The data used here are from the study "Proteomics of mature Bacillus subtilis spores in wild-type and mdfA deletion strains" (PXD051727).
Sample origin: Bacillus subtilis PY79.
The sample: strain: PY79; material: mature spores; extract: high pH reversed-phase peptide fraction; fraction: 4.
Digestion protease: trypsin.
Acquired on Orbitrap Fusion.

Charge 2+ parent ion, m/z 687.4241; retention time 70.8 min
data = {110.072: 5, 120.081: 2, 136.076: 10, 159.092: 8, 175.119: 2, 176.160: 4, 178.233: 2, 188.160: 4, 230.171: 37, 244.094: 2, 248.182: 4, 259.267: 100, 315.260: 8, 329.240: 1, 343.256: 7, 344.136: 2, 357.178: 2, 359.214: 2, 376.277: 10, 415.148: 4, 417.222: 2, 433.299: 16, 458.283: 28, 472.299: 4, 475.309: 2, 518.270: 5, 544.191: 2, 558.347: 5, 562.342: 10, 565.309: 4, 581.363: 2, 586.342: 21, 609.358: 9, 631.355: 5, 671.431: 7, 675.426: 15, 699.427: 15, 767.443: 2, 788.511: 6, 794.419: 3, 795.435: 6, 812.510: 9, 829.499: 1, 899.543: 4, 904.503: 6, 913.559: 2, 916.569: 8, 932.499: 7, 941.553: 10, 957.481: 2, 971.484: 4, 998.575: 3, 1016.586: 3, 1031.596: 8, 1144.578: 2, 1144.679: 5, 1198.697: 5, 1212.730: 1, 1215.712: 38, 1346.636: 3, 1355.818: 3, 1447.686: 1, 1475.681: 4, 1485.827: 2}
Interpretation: (tmt)-LDQILEGK(tmt) (prob. 99%)
Modifications: a TMT 6/10/11-plex tag on the N-terminus and a TMT 6/10/11-plex tag on K8 | Theoretical neutral mass: 1372.8332 Da | Precursor mass error: +0.4 ppm | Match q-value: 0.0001 | Protein: Peptide chain release factor 1 (prfA, P45872) | Organism: Bacillus subtilis | Neutral mass: 1372.834 Da | Residues the ladder does not order: none
Fragment ions: 230.171 (cleaved tag); 315.260 (a1); 343.256 (b1); 357.178 (DQI internal); 376.277 (y1); 433.299 (y2); 458.283 (b2); 558.347 (a3); 562.342 (y3); 586.342 (b3); 671.431 (a4); 675.426 (y4); 699.427 (b4); 788.511 (y5); 812.510 (b5); 899.543 (y6-NH3); 913.559 (a6); 916.569 (y6); 941.553 (b6); 998.575 (b7); 1031.596 (y7)
Likely also present: (tmt)-ELHWHPNSDEWQYYLTGQGR (4+, m/z 687.08): 175.119 (y1); 417.222 (y4); 472.299 (b2); 518.270 (y5); 609.358 (b3); 631.355 (y6); 794.419 (y7); 795.435 (b4); 932.499 (b5); 957.481 (y8)